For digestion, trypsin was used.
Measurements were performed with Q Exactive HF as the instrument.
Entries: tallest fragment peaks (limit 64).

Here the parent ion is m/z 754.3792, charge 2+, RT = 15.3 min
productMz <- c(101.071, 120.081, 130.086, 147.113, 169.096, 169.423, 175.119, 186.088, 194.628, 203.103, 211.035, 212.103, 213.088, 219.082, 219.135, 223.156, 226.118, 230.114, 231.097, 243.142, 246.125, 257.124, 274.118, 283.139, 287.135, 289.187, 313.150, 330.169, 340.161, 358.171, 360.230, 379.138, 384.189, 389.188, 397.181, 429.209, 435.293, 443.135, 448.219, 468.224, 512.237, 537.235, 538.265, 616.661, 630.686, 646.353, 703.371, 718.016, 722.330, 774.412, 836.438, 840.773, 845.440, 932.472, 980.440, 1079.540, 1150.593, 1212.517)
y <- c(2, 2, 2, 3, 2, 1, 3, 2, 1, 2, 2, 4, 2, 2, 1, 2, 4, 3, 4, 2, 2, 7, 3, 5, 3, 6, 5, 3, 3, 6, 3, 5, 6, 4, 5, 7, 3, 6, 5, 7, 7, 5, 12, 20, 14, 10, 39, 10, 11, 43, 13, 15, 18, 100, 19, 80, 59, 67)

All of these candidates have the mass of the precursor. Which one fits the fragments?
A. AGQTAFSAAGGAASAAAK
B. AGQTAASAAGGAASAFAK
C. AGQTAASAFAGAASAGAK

(A)
b and y ions matched to peaks: 13 for A, 6 for B and 7 for C.

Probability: 0.99
Marked peaks:
101.07  a2
120.08  immonium F
130.09  y1-NH3
147.11  y1
186.09  internal GQ
212.10  internal QT-H2O
230.11  internal QT
257.12  b3
287.14  internal GQT
289.19  y3
340.16  b4-H2O
358.17  b4
360.23  y4
429.21  b5
448.22  internal QTAF
646.35  y8
703.37  y9
774.41  y10
845.44  y11
932.47  y12
1079.54  y13
1150.59  y14